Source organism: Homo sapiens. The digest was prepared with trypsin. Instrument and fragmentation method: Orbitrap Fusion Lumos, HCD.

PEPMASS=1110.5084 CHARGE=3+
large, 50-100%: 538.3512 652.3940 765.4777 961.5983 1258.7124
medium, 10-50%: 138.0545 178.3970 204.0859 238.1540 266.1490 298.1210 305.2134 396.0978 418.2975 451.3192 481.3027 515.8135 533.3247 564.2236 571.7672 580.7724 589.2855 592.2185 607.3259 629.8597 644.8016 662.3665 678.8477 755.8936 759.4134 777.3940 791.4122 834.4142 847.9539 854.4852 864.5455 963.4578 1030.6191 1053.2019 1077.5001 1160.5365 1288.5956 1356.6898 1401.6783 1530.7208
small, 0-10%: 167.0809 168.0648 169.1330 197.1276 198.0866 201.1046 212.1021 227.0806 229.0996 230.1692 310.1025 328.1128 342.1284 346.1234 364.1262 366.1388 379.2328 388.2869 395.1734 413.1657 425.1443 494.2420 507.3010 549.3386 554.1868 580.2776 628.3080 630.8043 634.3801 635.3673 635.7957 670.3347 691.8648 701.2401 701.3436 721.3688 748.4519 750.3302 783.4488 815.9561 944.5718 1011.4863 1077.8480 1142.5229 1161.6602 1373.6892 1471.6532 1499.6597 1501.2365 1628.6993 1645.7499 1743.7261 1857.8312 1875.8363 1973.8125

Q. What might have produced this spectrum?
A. {"[TMTpro]-IDEDGENT[Phospho]QIEDTEPMS[Phospho]PVLNSK[TMTpro]": "99%"}

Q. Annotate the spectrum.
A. 169.1330 internal-PV-CO, 197.1276 internal-PV, 201.1046 internal-PM-CO, 229.0996 internal-PM, 305.2134 whole tag, 328.1128 internal-EDT-H2O, 346.1234 internal-EDT, 364.1262 internal-S[Phospho]PV, 396.0978 internal-PMS[Phospho], 418.2975 b1, 451.3192 y1, 481.3027 y6++, 515.8135 y7-H3PO4++, 533.3247 b2, 538.3512 y2, 592.2185 internal-PMS[Phospho]PV, 629.8597 y9-H3PO4++, 634.3801 y3-H2O, 635.3673 y3-NH3, 652.3940 y3, 662.3665 b3, 670.3347 y9-NH3++, 678.8477 y9++, 748.4519 y4-NH3, 765.4777 y4, 777.3940 b4, 834.4142 b5, 864.5455 y5, 944.5718 y6-NH3, 961.5983 y6, 963.4578 b6, 1030.6191 y7-H3PO4, 1077.5001 b7, 1077.8480 precursor-H3PO4+++, 1160.5365 b8-H3PO4, 1161.6602 y8-H3PO4, 1258.7124 y9-H3PO4, 1288.5956 b9-H3PO4, 1356.6898 y9, 1401.6783 b10-H3PO4, 1471.6532 a10, 1499.6597 b10, 1530.7208 b11-H3PO4, 1628.6993 b11, 1645.7499 b12-H3PO4, 1743.7261 b12, 1875.8363 b14-H3PO4, 1973.8125 b14

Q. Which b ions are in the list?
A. b1, b2, b3, b4, b5, b6, b7, b10, b11, b12 and b14.

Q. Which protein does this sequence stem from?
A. TP53-binding protein 1 (TP53BP1, Q12888), residues 536 to 558.

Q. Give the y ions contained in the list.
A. y1, y2, y3, y4, y5, y6 and y9.

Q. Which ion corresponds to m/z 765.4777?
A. The ion y4 gives the peak at m/z 765.4777; it corresponds to the last 4 residues (LNSK), charge 1+.